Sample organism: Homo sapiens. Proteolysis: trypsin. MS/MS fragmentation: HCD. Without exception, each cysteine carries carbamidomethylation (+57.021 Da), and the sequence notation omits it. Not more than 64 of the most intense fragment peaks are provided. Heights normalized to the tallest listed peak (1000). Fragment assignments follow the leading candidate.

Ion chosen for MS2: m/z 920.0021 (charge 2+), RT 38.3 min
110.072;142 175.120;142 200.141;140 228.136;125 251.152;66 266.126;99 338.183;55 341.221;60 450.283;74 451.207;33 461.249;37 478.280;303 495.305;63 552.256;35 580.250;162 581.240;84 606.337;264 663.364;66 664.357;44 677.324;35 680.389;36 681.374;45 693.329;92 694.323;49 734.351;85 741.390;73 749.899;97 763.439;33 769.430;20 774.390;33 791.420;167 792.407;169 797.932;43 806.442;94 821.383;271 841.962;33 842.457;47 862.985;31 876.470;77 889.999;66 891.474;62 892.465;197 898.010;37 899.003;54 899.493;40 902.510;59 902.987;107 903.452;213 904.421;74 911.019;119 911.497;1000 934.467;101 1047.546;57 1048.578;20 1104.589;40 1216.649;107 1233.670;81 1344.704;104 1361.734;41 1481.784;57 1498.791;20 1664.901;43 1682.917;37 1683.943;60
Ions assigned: p-NH3^2 911.497, b4 478.280, b5 606.337, b7 791.420, y1 175.120, immonium H 110.072, a2 200.141, b2 228.136, y10-NH3 1216.649, y11-NH3 1344.704, internal-HQ 266.126, y12^2 749.899, y13^2 806.442, y10 1233.670, a4 450.283, y12-NH3^2 741.390, internal-LH 251.152, b6 663.364, b3 341.221, y12-NH3 1481.784, y2 338.183, y11^2 681.374, b12-H2O^2 664.357, y13-NH3^2 797.932, b14 1664.901, y11 1361.734, b10 1104.589, b4-NH3 461.249, internal-HQGQ 451.207, b7-NH3 774.390, y14^2 862.985, y12 1498.791
Potential peptides:
1. NILHQGQEAILQRYR: 0.99
Elemental formula: C80H131N27O23
Calculated monoisotopic mass: 1837.9911 Da
From protein: m7GpppX diphosphatase (DCPS, Q96C86)
Location: 243-257
Species: Homo sapiens